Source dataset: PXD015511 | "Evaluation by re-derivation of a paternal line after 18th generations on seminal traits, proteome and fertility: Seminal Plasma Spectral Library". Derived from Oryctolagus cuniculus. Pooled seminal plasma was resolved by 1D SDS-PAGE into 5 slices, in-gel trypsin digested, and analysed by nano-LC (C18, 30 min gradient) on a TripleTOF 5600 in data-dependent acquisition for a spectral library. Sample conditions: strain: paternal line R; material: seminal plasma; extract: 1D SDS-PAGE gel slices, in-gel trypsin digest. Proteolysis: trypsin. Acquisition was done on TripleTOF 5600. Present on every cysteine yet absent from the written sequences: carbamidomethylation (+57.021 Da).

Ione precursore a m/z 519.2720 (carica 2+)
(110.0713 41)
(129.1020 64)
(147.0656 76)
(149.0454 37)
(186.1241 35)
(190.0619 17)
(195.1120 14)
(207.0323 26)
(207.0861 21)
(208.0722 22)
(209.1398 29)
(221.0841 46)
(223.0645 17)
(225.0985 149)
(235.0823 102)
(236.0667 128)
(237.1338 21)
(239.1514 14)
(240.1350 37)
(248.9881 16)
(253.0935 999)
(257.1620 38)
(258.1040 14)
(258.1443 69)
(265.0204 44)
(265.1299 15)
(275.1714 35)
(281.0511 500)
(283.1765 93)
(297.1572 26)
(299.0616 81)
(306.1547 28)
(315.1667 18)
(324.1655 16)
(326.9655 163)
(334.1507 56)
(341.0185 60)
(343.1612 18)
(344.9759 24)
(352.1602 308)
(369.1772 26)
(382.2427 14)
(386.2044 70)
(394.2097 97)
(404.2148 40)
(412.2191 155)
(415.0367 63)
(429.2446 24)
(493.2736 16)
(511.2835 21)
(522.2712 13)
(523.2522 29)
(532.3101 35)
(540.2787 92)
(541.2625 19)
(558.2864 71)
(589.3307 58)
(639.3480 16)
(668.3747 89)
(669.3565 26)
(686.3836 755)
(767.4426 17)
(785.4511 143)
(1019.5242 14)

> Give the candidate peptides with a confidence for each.
DHVPGKEQK (99%)

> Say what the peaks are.
110.0713 immonium H
129.1020 y1-H2O
186.1241 GK internal
209.1398 HV-CO internal
225.0985 a2
235.0823 b2-H2O
237.1338 HV internal
253.0935 b2
257.1620 y2-H2O
258.1443 y2-NH3
275.1714 y2
283.1765 PGK internal
297.1572 GKE-H2O internal
315.1667 GKE internal
324.1655 a3
334.1507 b3-H2O
352.1602 b3
382.2427 VPGK internal
386.2044 y3-H2O
404.2148 y3
412.2191 PGKE internal
532.3101 y4
540.2787 PGKEQ internal
589.3307 y5
668.3747 y6-H2O
669.3565 y6-NH3
686.3836 y6
767.4426 y7-H2O
785.4511 y7

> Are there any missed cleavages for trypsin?
Cleavage did not occur after K6; the total is 1.

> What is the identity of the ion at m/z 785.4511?
That peak, m/z 785.4511, is y7: the last 7 residues (VPGKEQK), charge 1+.

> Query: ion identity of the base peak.
The annotation at m/z 253.0935 is b2, which stands for the first 2 residues (DH), charge 1+.